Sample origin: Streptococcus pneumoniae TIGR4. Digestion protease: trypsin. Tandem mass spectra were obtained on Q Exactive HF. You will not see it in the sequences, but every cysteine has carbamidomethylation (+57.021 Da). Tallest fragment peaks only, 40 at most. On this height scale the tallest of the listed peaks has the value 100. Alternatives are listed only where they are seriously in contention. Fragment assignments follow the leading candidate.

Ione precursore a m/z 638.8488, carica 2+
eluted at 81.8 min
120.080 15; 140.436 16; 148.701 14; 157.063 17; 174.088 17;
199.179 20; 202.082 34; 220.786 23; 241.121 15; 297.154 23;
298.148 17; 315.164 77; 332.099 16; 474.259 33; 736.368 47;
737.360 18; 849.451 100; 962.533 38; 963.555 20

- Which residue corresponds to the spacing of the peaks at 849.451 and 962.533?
  The spacing of 113.082 matches leucine or isoleucine (L/I), whose residue mass is 113.084.

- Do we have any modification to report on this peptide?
  Modifications to report: none.

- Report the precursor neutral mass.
  1275.683 Da, from (m/z − 1.00728) × 2.

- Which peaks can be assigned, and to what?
  y4 at 474.259 | y6 at 736.368 | y7 at 849.451 | y8 at 962.533 | b2 at 202.082 | b3 at 315.164 | b3-H2O at 297.154 | a2 at 174.088 | immonium F at 120.080

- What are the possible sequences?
    NSLILFDELGR, secure, 99%